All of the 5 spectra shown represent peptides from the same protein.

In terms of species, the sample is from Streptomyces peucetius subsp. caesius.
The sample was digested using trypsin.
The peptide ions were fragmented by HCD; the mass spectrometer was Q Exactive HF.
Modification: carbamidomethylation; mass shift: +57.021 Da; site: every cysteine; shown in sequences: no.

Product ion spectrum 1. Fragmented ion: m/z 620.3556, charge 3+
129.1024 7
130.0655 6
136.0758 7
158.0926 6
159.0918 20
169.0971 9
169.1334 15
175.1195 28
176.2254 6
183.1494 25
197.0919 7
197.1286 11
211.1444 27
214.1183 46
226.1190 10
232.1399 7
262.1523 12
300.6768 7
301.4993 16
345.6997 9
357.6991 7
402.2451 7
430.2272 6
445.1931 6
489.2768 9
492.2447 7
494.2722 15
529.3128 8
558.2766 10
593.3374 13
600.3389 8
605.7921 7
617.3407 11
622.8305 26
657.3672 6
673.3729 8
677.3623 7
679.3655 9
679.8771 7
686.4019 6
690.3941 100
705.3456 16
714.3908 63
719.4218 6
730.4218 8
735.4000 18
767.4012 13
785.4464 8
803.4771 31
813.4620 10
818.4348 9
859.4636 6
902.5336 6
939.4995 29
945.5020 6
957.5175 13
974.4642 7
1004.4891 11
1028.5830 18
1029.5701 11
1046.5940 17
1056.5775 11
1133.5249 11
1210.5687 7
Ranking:
1. RTATVAGGVGSVLPVFTAR - secure, 99%
Assigned peaks:
129.1024 7 none
130.0655 6 none
136.0758 7 none
158.0926 6 y1-NH3
159.0918 20 none
169.0971 9 none
169.1334 15 PV-CO internal
175.1195 28 y1
176.2254 6 none
183.1494 25 LP-CO internal
197.0919 7 none
197.1286 11 PV internal
211.1444 27 LP internal
214.1183 46 GGV internal
226.1190 10 none
232.1399 7 none
262.1523 12 none
300.6768 7 b6^2+
301.4993 16 none
345.6997 9 y6^2+
357.6991 7 b8^2+
402.2451 7 y7^2+
430.2272 6 none
445.1931 6 none
489.2768 9 none
492.2447 7 none
494.2722 15 y4
529.3128 8 b5
558.2766 10 none
593.3374 13 y5
600.3389 8 b6
605.7921 7 none
617.3407 11 none
622.8305 26 none
657.3672 6 b7
673.3729 8 y6-NH3
677.3623 7 none
679.3655 9 none
679.8771 7 none
686.4019 6 none
690.3941 100 y6
705.3456 16 none
714.3908 63 b8
719.4218 6 none
730.4218 8 none
735.4000 18 none
767.4012 13 none
785.4464 8 none
803.4771 31 y7
813.4620 10 b9
818.4348 9 none
859.4636 6 none
902.5336 6 y8
939.4995 29 b11-H2O
945.5020 6 none
957.5175 13 b11
974.4642 7 none
1004.4891 11 none
1028.5830 18 y10-H2O
1029.5701 11 y10-NH3
1046.5940 17 y10
1056.5775 11 b12
1133.5249 11 none
1210.5687 7 none

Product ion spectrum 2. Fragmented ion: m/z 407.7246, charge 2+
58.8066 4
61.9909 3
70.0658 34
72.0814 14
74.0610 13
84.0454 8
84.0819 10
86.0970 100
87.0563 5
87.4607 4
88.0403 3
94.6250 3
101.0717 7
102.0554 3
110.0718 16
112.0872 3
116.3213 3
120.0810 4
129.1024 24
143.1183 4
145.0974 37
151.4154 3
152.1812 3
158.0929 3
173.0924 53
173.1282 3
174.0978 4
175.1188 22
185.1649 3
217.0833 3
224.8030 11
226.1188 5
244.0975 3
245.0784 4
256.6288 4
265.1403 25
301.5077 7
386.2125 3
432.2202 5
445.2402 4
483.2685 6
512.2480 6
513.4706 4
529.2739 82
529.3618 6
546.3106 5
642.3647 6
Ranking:
1. TAIPQER - probable, 95%
Assigned peaks:
58.8066 4 none
61.9909 3 none
70.0658 34 immonium P
72.0814 14 none
74.0610 13 a1
84.0454 8 immonium E-H2O
84.0819 10 none
86.0970 100 immonium L/I
87.0563 5 none
87.4607 4 none
88.0403 3 none
94.6250 3 none
101.0717 7 immonium Q
102.0554 3 immonium E
110.0718 16 none
112.0872 3 immonium R-NH3
116.3213 3 none
120.0810 4 none
129.1024 24 none
143.1183 4 none
145.0974 37 a2
151.4154 3 none
152.1812 3 none
158.0929 3 y1-NH3
173.0924 53 b2
173.1282 3 none
174.0978 4 b2 13C
175.1188 22 y1
185.1649 3 none
217.0833 3 none
224.8030 11 none
226.1188 5 PQ internal
244.0975 3 none
245.0784 4 none
256.6288 4 y4-NH3^2+
265.1403 25 y4^2+
301.5077 7 none
386.2125 3 none
432.2202 5 y3
445.2402 4 none
483.2685 6 none
512.2480 6 y4-NH3
513.4706 4 none
529.2739 82 y4
529.3618 6 none
546.3106 5 none
642.3647 6 none

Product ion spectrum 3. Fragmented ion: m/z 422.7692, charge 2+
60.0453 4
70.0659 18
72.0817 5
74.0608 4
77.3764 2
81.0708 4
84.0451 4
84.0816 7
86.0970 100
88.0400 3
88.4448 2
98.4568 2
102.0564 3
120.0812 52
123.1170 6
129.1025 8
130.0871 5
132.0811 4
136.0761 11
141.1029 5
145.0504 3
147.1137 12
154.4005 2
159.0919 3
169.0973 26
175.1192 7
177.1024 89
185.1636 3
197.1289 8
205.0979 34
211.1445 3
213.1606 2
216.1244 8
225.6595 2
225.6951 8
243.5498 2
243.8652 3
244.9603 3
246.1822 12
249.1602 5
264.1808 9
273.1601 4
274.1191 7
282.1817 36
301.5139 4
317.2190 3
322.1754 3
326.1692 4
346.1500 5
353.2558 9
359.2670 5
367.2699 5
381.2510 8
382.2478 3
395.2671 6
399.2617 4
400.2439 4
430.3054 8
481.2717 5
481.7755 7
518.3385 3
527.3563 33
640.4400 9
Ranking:
1. GFLPAIVK - secure, 99%
Assigned peaks:
60.0453 4 none
70.0659 18 immonium P
72.0817 5 immonium V
74.0608 4 none
77.3764 2 none
81.0708 4 none
84.0451 4 none
84.0816 7 immonium K-NH3
86.0970 100 immonium L/I
88.0400 3 none
88.4448 2 none
98.4568 2 none
102.0564 3 none
120.0812 52 immonium F
123.1170 6 none
129.1025 8 y1-H2O
130.0871 5 y1-NH3
132.0811 4 none
136.0761 11 none
141.1029 5 PA-CO internal
145.0504 3 none
147.1137 12 y1
154.4005 2 none
159.0919 3 none
169.0973 26 PA internal
175.1192 7 none
177.1024 89 a2
185.1636 3 IV-CO internal
197.1289 8 none
205.0979 34 b2
211.1445 3 LP internal
213.1606 2 IV internal
216.1244 8 none
225.6595 2 none
225.6951 8 none
243.5498 2 none
243.8652 3 none
244.9603 3 none
246.1822 12 y2
249.1602 5 none
264.1808 9 y5^2+
273.1601 4 none
274.1191 7 none
282.1817 36 LPA internal
301.5139 4 none
317.2190 3 none
322.1754 3 none
326.1692 4 none
346.1500 5 none
353.2558 9 none
359.2670 5 y3
367.2699 5 none
381.2510 8 PAIV internal
382.2478 3 none
395.2671 6 LPAI internal
399.2617 4 none
400.2439 4 none
430.3054 8 y4
481.2717 5 none
481.7755 7 none
518.3385 3 none
527.3563 33 y5
640.4400 9 y6

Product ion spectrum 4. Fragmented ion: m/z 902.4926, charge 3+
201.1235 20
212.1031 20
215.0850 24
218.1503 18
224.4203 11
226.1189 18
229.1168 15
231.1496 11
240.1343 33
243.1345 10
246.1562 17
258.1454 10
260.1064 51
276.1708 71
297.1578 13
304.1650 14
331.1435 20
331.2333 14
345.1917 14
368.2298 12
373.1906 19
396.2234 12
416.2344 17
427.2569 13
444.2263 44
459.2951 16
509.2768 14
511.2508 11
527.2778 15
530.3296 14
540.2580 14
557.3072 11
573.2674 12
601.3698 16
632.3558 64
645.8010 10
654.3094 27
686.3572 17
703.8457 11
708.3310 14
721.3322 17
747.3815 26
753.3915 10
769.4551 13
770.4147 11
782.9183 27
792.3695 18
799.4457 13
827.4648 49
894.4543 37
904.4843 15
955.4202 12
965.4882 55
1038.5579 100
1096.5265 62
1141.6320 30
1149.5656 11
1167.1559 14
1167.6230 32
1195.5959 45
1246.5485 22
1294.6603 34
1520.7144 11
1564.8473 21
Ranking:
1. GAMIAIELVKDPATKEPNPEAAGALAK - secure, 99%
Assigned peaks:
201.1235 20 y2-NH3
212.1031 20 none
215.0850 24 none
218.1503 18 y2
224.4203 11 none
226.1189 18 none
229.1168 15 none
231.1496 11 none
240.1343 33 none
243.1345 10 none
246.1562 17 none
258.1454 10 none
260.1064 51 b3
276.1708 71 none
297.1578 13 none
304.1650 14 none
331.1435 20 none
331.2333 14 y3
345.1917 14 none
368.2298 12 none
373.1906 19 b4
396.2234 12 none
416.2344 17 a5
427.2569 13 IAIE internal
444.2263 44 b5
459.2951 16 y5
509.2768 14 none
511.2508 11 none
527.2778 15 none
530.3296 14 y6
540.2580 14 none
557.3072 11 b6
573.2674 12 none
601.3698 16 y7
632.3558 64 none
645.8010 10 none
654.3094 27 none
686.3572 17 b7
703.8457 11 none
708.3310 14 none
721.3322 17 none
747.3815 26 none
753.3915 10 none
769.4551 13 none
770.4147 11 none
782.9183 27 y16^2+
792.3695 18 none
799.4457 13 b8
827.4648 49 y9
894.4543 37 none
904.4843 15 y18^2+
955.4202 12 none
965.4882 55 none
1038.5579 100 y11
1096.5265 62 none
1141.6320 30 b11
1149.5656 11 none
1167.1559 14 y23^2+
1167.6230 32 y12
1195.5959 45 none
1246.5485 22 none
1294.6603 34 none
1520.7144 11 none
1564.8473 21 y16

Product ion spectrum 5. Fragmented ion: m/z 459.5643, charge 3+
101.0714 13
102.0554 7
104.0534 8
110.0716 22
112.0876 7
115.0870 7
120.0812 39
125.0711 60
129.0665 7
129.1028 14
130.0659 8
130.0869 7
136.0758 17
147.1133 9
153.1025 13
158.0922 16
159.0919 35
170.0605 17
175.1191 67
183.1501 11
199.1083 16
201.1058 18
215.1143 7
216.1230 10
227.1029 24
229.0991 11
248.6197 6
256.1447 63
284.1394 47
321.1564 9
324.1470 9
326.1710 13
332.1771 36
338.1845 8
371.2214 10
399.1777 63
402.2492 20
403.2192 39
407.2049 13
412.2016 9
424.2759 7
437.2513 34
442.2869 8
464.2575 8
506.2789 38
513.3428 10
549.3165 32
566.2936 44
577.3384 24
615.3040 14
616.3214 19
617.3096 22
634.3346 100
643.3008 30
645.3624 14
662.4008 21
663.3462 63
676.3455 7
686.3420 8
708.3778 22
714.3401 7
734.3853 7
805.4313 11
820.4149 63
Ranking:
1. HGFGPFAPEVYR - secure, 99%
Assigned peaks:
101.0714 13 none
102.0554 7 immonium E
104.0534 8 none
110.0716 22 immonium H
112.0876 7 immonium R-NH3
115.0870 7 none
120.0812 39 immonium F
125.0711 60 none
129.0665 7 none
129.1028 14 none
130.0659 8 none
130.0869 7 none
136.0758 17 immonium Y
147.1133 9 none
153.1025 13 none
158.0922 16 y1-NH3
159.0919 35 none
170.0605 17 none
175.1191 67 y1
183.1501 11 none
199.1083 16 none
201.1058 18 none
215.1143 7 none
216.1230 10 none
227.1029 24 none
229.0991 11 none
248.6197 6 b5^2+
256.1447 63 none
284.1394 47 none
321.1564 9 y2-NH3
324.1470 9 b3-H2O
326.1710 13 PEV internal
332.1771 36 y5^2+
338.1845 8 y2
371.2214 10 none
399.1777 63 b4
402.2492 20 none
403.2192 39 none
407.2049 13 none
412.2016 9 none
424.2759 7 none
437.2513 34 y3
442.2869 8 none
464.2575 8 none
506.2789 38 none
513.3428 10 none
549.3165 32 none
566.2936 44 y4
577.3384 24 none
615.3040 14 a6
616.3214 19 none
617.3096 22 none
634.3346 100 none
643.3008 30 b6
645.3624 14 none
662.4008 21 none
663.3462 63 y5
676.3455 7 none
686.3420 8 a7
708.3778 22 none
714.3401 7 b7
734.3853 7 y6
805.4313 11 none
820.4149 63 none

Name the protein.
(S)-3-amino-2-methylpropionate transaminase (gabT, A0ABY6ICI4).

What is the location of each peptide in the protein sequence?
TAIPQER (2-8), RTATVAGGVGSVLPVFTAR (26-44), HGFGPFAPEVYR (172-183), GFLPAIVK (240-247), GAMIAIELVKDPATKEPNPEAAGALAK (372-398).

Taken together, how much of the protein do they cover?
Covered residues: 73/444 (16%).